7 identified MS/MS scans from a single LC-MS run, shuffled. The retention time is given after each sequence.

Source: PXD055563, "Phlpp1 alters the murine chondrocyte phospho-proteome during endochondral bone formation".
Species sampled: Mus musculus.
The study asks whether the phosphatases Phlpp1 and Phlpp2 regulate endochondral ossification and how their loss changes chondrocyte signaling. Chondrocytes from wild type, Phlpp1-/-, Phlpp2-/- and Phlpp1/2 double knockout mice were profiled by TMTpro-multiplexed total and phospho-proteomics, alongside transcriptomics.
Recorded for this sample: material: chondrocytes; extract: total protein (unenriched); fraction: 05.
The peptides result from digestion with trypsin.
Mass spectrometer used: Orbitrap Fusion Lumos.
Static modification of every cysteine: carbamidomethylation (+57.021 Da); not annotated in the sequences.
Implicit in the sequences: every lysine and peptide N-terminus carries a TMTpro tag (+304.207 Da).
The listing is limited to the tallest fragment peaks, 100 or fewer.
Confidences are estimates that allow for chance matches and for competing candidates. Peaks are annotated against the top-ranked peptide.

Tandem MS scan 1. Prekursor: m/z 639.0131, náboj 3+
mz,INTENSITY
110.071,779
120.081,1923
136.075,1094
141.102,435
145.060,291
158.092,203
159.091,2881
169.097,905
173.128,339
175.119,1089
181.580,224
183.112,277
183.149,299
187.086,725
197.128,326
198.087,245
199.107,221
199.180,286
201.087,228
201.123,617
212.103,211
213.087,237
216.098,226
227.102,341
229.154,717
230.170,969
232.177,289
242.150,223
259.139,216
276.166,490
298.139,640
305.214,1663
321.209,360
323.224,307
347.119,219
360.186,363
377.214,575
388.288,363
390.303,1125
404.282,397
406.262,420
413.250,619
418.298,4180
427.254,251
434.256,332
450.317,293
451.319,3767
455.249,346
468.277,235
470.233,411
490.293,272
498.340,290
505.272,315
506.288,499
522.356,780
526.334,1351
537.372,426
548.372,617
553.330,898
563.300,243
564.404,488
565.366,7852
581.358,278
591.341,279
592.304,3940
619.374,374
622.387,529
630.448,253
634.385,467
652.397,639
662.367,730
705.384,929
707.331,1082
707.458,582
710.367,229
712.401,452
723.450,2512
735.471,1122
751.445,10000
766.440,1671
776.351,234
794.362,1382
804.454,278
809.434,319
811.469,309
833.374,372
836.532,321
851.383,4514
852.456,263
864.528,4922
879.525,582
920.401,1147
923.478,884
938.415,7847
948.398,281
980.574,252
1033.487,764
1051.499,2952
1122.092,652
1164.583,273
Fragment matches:
120.081,immonium F
145.060,int(SG)
158.092,y1-NH3
159.091,immonium W
173.128,int(LS-CO)
175.119,y1
183.112,int(LS-H2O)
198.087,int(SQ-H2O)
201.123,int(LS)
216.098,int(SQ)
259.139,y2-NH3
276.166,y2
305.214,whole tag
347.119,int(SGSD)
360.186,y3-NH3
377.214,y3
390.303,a1
418.298,b1
505.272,y4
537.372,a2
565.366,b2
592.304,y5
707.331,y6
723.450,a3
751.445,b3
776.351,y7-H2O
794.362,y7
833.374,y8-H2O
836.532,a4
851.383,y8
864.528,b4
920.401,y9-H2O
938.415,y9
1033.487,y10-H2O
1051.499,y10
1164.583,y11
Proposed peptide: IFWLLSGSDSQTTR, firm
Retention time: 119.6 min

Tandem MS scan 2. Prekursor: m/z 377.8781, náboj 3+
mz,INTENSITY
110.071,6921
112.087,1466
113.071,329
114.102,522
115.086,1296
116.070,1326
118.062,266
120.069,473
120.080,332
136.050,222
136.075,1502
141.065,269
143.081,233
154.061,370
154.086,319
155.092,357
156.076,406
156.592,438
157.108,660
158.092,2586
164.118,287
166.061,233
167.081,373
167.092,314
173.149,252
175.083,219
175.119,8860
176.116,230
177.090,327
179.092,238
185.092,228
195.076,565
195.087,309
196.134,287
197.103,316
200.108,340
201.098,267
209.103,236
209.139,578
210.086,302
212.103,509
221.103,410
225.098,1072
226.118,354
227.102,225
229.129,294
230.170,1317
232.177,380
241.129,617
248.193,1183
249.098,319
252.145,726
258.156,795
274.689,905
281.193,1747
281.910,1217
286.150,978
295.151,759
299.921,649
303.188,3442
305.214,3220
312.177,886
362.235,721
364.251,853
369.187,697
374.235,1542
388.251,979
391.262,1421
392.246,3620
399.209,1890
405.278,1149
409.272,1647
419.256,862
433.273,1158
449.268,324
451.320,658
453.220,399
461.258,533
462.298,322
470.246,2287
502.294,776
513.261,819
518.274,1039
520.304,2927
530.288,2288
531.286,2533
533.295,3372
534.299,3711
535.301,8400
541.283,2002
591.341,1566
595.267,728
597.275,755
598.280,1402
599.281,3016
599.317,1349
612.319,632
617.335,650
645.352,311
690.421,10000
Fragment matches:
110.071,immonium H
112.087,immonium R-NH3
156.592,y2²⁺
157.108,y1-H2O
158.092,y1-NH3
175.119,y1
200.108,y3²⁺
295.151,y2-NH3
305.214,whole tag
312.177,y2
364.251,a1
392.246,b1
399.209,y3
453.220,y4-NH3
470.246,y4
502.294,b3-H2O
520.304,b3
541.283,y5
591.341,b4
612.319,y6
Proposed peptide: SAGAAASHR, firm
Retention time: 12.2 min

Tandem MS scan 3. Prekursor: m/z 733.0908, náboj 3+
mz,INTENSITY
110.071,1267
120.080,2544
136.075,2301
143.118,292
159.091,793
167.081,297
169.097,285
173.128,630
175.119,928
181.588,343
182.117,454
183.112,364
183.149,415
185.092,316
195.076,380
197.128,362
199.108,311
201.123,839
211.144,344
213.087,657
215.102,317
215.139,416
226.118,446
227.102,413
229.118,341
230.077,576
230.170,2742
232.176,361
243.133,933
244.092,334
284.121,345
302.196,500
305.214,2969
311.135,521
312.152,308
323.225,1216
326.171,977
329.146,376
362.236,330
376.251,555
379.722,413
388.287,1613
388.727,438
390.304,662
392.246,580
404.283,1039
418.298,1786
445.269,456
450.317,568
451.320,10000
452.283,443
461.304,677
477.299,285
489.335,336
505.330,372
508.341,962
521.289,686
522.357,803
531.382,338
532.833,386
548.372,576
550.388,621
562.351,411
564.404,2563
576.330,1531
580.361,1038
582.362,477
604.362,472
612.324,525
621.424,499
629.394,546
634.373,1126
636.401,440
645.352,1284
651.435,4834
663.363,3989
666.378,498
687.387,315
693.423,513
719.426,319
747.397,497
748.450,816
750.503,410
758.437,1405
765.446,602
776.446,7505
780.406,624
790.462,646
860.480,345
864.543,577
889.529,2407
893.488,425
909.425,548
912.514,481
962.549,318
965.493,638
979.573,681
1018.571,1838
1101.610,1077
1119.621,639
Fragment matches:
173.128,int(SI-CO)
183.112,int(SI-H2O)
201.123,int(SI)
215.102,int(VD)
215.139,int(LE-CO)
230.077,int(DN)
243.133,int(LE)
305.214,whole tag
329.146,int(VDN)
362.236,b1
451.320,y1
461.304,b2
564.404,y2
576.330,b3
645.352,b4-H2O
651.435,y3
663.363,b4
748.450,a5
750.503,y4
758.437,b5-H2O
776.446,b5
864.543,y5
889.529,b6
962.549,y6-NH3
979.573,y6
1018.571,b7
1101.610,b8-H2O
1119.621,b8
Proposed peptide: GVDSILETVDNVSLK, firm
Retention time: 117.0 min

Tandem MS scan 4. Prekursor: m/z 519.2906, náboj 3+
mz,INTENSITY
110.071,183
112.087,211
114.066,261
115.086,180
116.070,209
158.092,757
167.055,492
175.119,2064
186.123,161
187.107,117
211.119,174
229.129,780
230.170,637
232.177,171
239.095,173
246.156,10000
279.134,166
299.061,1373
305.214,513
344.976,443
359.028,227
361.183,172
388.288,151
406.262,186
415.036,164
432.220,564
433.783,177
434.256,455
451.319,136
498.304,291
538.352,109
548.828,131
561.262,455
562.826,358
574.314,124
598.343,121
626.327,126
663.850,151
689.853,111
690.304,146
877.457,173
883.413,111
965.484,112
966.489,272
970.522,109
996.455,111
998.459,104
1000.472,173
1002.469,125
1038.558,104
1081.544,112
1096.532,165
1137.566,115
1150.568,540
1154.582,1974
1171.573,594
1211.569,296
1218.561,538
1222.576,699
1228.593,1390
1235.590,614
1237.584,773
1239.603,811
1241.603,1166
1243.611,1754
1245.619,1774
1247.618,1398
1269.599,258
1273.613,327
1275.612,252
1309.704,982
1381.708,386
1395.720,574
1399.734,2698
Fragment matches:
112.087,immonium R-NH3
158.092,y1-NH3
175.119,y1
229.129,y2-NH3
246.156,y2
305.214,whole tag
361.183,y3
406.262,a1
432.220,y4
433.783,b2²⁺
434.256,b1
498.304,b3²⁺
561.262,y5
562.826,b4²⁺
598.343,b5²⁺
690.304,y6
Proposed peptide: EKEEADAR, firm
Retention time: 28.7 min

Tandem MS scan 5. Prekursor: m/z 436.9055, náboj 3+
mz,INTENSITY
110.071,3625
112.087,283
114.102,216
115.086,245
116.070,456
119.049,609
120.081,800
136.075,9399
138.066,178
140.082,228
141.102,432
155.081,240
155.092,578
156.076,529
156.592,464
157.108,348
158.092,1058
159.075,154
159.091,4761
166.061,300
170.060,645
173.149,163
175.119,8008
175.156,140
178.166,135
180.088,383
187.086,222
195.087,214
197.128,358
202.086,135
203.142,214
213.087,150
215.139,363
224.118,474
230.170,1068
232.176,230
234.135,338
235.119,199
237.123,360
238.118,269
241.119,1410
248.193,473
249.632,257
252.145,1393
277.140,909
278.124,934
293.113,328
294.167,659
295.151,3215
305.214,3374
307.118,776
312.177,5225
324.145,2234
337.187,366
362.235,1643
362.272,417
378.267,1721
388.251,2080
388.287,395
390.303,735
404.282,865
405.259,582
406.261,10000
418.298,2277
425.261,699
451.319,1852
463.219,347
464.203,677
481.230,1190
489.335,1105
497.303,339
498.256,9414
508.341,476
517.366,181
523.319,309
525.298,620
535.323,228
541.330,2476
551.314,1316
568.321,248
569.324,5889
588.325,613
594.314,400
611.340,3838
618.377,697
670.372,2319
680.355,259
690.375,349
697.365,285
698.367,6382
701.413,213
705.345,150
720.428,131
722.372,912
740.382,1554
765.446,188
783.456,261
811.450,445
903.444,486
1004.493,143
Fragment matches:
110.071,immonium H
112.087,immonium R-NH3
136.075,immonium Y
156.592,y2²⁺
157.108,y1-H2O
158.092,y1-NH3
159.091,immonium W
175.119,y1
241.119,y3-NH3²⁺
249.632,y3²⁺
293.113,int(YE)
294.167,y2-H2O
295.151,y2-NH3
305.214,whole tag
312.177,y2
324.145,int(WH)
378.267,a1
406.261,b1
481.230,y3-NH3
498.256,y3
541.330,a2
551.314,b2-H2O
569.324,b2
594.314,y4-NH3
611.340,y4
670.372,a3
680.355,b3-H2O
698.367,b3
722.372,y5-H2O
740.382,y5
783.456,a4
811.450,b4
903.444,y6
Proposed peptide: TYEIWHR, firm
Retention time: 62.6 min

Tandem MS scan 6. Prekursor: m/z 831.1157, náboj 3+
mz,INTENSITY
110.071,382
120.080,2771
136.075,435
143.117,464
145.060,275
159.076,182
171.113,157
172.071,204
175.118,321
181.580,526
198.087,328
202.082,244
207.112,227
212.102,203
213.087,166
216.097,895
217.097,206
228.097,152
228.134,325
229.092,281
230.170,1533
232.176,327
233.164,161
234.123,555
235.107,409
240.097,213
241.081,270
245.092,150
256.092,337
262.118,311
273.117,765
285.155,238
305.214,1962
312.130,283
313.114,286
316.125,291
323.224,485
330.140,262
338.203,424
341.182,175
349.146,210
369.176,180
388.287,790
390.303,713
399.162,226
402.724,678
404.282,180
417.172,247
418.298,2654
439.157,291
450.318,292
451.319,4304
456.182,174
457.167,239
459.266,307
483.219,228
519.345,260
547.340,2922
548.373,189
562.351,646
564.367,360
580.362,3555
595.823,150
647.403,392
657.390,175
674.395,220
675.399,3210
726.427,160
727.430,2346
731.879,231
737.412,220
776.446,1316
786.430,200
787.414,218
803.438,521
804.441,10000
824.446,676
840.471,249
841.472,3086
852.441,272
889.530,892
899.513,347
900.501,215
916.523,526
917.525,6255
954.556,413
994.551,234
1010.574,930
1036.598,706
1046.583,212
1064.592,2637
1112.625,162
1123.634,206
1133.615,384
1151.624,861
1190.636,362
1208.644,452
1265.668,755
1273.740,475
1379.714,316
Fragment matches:
120.080,immonium F
143.117,int(GI-CO)
145.060,int(SG)
159.076,int(TG)
171.113,int(GI)
172.071,int(GN)
198.087,int(NT-H2O)
202.082,int(SGG)
207.112,int(FS-CO)
216.097,int(NT)
217.097,int(FS-H2O)
228.134,int(IN)
229.092,int(GGN)
234.123,int(NF-CO)
235.107,int(FS)
262.118,int(NF)
273.117,int(GNT)
285.155,int(GIN)
305.214,whole tag
316.125,int(SGGN)
330.140,int(GGNT)
390.303,a1
418.298,b1
451.319,y1
519.345,a2
547.340,b2
562.351,y2-H2O
580.362,y2
647.403,a3
657.390,b3-H2O
675.399,b3
727.430,y3
776.446,a4
786.430,b4-H2O
787.414,b4-NH3
804.441,b4
824.446,y4-NH3
841.472,y4
889.530,a5
899.513,b5-H2O
900.501,b5-NH3
917.525,b5
954.556,y5
994.551,y6-NH3
1036.598,a6
1046.583,b6-H2O
1064.592,b6
1112.625,y7
1123.634,a7
1133.615,b7-H2O
1151.624,b7
1190.636,b8-H2O
1208.644,b8
1265.668,b9
1379.714,b10
Proposed peptide: LEQELFSGGNTGINFEK, firm
Retention time: 106.7 min

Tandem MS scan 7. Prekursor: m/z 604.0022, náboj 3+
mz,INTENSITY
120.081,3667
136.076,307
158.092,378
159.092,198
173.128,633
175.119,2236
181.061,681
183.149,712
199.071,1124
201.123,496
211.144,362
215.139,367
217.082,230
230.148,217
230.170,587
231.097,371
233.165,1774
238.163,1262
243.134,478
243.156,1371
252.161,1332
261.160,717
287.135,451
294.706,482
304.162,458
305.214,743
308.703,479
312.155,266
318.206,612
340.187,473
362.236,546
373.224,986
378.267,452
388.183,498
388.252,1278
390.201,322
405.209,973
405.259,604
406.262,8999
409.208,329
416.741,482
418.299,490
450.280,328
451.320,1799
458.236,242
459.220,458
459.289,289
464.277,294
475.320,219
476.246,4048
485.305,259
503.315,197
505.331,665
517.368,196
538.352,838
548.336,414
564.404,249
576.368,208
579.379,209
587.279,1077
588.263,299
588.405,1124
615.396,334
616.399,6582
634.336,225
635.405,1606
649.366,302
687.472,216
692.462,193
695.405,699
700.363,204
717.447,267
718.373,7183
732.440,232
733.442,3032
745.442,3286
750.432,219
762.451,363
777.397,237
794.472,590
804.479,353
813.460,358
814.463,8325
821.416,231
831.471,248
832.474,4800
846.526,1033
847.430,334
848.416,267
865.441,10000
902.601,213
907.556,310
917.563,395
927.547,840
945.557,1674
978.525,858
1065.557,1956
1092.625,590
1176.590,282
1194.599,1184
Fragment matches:
120.081,immonium F
158.092,y1-NH3
173.128,int(SL-CO)
175.119,y1
183.149,int(PI-CO)
199.071,int(ES-H2O)
201.123,int(SL)
211.144,int(PI)
215.139,int(IE-CO)
217.082,int(ES)
231.097,int(TE)
233.165,int(LF-CO)
243.134,int(IE)
261.160,int(LF)
287.135,y2-NH3
304.162,y2
305.214,whole tag
340.187,int(PIE)
378.267,a1
388.183,y3-NH3
390.201,int(FIE)
405.209,y3
406.262,b1
458.236,y4-H2O
459.220,y4-NH3
475.320,a2
476.246,y4
485.305,b2-H2O
503.315,b2
587.279,y5-H2O
588.263,y5-NH3
588.405,a3
616.399,b3
700.363,y6-H2O
717.447,a4
718.373,y6
745.442,b4
804.479,a5
814.463,b5-H2O
832.474,b5
847.430,y7-H2O
848.416,y7-NH3
865.441,y7
917.563,a6
927.547,b6-H2O
945.557,b6
978.525,y8
1065.557,y9
1092.625,b7
1176.590,y10-H2O
1194.599,y10
Proposed peptide: TPIESLFIEATER, firm
Retention time: 118.2 min